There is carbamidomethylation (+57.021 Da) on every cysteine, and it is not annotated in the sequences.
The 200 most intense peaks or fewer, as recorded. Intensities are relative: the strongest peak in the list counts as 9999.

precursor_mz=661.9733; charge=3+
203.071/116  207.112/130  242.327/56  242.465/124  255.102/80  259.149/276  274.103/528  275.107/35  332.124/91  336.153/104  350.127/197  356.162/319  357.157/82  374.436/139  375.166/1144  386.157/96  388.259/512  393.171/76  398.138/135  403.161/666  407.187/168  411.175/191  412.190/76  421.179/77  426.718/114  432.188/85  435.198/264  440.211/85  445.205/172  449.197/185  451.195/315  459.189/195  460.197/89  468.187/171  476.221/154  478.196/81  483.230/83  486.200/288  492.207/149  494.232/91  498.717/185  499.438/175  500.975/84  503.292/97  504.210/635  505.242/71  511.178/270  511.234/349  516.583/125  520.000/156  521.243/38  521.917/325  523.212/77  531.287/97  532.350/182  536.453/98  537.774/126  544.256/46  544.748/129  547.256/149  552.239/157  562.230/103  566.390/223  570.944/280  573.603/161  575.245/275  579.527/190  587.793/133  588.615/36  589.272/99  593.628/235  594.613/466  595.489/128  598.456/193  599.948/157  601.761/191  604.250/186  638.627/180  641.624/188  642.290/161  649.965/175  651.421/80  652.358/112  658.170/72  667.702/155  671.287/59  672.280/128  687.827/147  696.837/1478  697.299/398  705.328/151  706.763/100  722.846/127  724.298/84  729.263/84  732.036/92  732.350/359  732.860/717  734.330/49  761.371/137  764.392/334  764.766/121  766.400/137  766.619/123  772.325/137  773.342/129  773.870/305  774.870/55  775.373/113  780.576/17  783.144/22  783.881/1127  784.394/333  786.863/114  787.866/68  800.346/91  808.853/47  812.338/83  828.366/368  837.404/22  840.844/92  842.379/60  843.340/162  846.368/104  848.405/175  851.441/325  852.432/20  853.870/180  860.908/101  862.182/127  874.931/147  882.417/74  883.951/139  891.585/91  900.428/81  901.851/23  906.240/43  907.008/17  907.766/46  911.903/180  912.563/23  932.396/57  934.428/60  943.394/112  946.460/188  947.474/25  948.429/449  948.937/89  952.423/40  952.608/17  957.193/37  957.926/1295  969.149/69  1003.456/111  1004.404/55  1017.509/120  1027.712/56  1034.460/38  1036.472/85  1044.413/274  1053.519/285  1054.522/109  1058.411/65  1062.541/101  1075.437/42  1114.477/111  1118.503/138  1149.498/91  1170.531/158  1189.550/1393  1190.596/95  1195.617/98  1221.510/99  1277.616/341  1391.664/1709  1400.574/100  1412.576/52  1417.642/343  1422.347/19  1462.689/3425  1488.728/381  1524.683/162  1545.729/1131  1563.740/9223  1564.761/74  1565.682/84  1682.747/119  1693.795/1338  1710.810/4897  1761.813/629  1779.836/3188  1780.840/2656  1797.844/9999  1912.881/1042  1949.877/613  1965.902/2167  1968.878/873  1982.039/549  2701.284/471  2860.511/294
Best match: ADSFTANSHTTSNFDIQK [99%]
Mods: none; Chemical formula: C84H126N24O32; Backbone bonds with an ion: 13 of 17; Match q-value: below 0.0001; Species: Flavobacterium johnsoniae; Measured neutral mass: 1982.898 Da; Order not fixed by the main ion series: N13-F14, I16-K18
Marked peaks: 274.10 is b3, 275.11 is b3 isotope, 336.15 is internal-SFT, 388.26 is y3, 403.16 is b4-18, 421.18 is b4, 503.29 is y4, 504.21 is b5-18, 570.94 is y15^3, 575.25 is b6-18, 599.95 is y16^3, 601.76 is b12-18^2, 687.83 is y12-17^2, 722.85 is y13-18^2, 764.39 is y6, 773.87 is y14-17^2, 846.37 is b16-18^2, 851.44 is y7, 948.43 is y17-17^2, 948.94 is y17-17^2 isotope, 1053.52 is y9, 1054.52 is y9 isotope, 1190.60 is y10, 1277.62 is y11, 1391.66 is y12, 1462.69 is y13, 1545.73 is y14-18, 1563.74 is y14, 1693.80 is y15-17, 1710.81 is y15, 1779.84 is y16-18, 1780.84 is y16-18 isotope, 1797.84 is y16, 1912.88 is y17

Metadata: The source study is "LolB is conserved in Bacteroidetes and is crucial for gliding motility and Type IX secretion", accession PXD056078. The sample originates from Flavobacterium johnsoniae. The proteins underwent trypsin digestion. The mass spectrometer was timsTOF Pro.